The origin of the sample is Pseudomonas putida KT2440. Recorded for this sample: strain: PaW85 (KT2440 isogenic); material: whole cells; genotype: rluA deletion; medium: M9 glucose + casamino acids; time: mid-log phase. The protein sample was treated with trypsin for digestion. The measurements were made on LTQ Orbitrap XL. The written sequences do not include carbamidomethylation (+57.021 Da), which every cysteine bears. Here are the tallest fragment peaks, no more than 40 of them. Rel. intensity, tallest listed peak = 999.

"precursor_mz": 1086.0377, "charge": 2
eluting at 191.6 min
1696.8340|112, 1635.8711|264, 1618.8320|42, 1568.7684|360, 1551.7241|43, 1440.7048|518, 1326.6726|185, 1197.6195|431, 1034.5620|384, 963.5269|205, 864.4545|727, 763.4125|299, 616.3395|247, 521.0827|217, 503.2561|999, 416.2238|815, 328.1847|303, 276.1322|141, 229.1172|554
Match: VEVFQQNEYAVTFLSPSGR [0.99]
PTMs: none
Theoretical neutral mass: 2170.0695 Da
Explained intensity: 92%
Bonds covered: 14 of 18
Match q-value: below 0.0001
Source protein: Uncharacterized protein (PP_5517, A0A140FW72)
Taxon: Pseudomonas putida
Precursor neutral mass: 2170.061 Da
Fragment ions: 503.2561 y5 | 416.2238 y4 | 864.4545 y8 | 229.1172 b2 | 1440.7048 y13 | 1197.6195 y11 | 1034.5620 y10 | 1568.7684 y14 | 328.1847 b3 | 763.4125 y7 | 616.3395 y6 | 963.5269 y9 | 1326.6726 y12 | 276.1322 internal-FQ | 1696.8340 y15 | 1551.7241 y14-NH3